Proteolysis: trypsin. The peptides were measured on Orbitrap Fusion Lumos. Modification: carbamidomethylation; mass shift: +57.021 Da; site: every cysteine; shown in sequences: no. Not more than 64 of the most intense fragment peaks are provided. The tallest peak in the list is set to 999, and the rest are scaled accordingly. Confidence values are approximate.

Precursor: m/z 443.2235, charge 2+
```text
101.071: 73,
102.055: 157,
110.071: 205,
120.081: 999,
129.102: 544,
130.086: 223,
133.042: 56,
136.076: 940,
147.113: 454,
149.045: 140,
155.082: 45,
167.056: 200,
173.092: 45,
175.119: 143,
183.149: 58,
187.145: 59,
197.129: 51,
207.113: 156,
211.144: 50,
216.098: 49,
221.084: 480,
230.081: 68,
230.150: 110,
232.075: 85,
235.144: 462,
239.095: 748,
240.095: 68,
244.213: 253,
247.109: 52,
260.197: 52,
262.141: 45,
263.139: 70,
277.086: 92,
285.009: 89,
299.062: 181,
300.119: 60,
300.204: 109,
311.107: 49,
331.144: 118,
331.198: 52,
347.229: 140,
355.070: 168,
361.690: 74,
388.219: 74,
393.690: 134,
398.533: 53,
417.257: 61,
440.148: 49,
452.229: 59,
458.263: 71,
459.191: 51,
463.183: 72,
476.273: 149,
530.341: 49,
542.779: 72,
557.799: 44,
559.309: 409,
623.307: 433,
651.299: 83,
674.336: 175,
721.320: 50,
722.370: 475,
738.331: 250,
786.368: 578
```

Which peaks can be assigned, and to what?
102.055 -> E immonium, 129.102 -> y1-H2O, 130.086 -> y1-NH3, 136.076 -> Y immonium, 147.113 -> y1, 235.144 -> a2, 260.197 -> y2, 263.139 -> b2, 347.229 -> y3, 361.690 -> y6-CH4SO++, 393.690 -> y6++, 440.148 -> internal YM[Oxidation]E, 458.263 -> y4-H2O, 476.273 -> y4, 559.309 -> y5-CH4SO, 623.307 -> y5, 721.320 -> b6-H2O, 722.370 -> y6-CH4SO, 786.368 -> y6

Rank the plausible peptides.
VYM[Oxidation]ESIK, probability 0.99

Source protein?
Uncharacterized protein (EHI_020080, C4MAN1), residues 234 to 240.

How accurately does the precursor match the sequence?
Error in ppm: +1.2 (calculated m/z 443.2230).